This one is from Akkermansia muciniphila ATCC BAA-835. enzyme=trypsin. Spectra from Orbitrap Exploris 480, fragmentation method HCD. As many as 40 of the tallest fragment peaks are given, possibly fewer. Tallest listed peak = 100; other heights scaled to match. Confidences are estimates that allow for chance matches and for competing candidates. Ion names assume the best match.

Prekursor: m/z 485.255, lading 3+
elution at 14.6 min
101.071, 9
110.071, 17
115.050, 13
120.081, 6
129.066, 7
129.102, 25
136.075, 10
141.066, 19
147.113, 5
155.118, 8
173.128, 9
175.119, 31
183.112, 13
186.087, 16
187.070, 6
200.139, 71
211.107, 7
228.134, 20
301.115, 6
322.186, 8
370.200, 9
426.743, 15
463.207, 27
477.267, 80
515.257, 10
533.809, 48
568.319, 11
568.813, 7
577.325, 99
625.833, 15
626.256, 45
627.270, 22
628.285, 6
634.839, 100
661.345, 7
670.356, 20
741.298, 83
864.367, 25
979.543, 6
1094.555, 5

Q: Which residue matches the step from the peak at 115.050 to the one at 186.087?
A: The spacing of 71.037 matches alanine (A), whose residue mass is 71.037.

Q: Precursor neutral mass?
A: 1452.743 Da. Working: subtract the proton mass 1.00728 from the m/z, then multiply by 3.

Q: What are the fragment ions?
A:
- 175.119: y1 +R
- 370.200: y6++
- 426.743: y7++ +L
- 477.267: y8++ +T
- 533.809: y9++ +I
- 577.325: y10++ +S
- 634.839: y11++ +D
- 670.356: y12++ +A
- 115.050: b2 +GG
- 186.087: b3 +A
- 301.115: b4 +D
- 568.319: y10-H2O++
- 568.813: y10-NH3++
- 625.833: y11-H2O++
- 661.345: y12-H2O++
- 101.071: int GA-CO
- 129.066: int GA
- 187.070: int AD
- 110.071: immonium H

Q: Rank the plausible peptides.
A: GGADSITLHVRGDR (99%)

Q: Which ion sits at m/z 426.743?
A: That's y7++ at m/z 426.743, in other words the last 7 residues (LHVRGDR), charge 2+.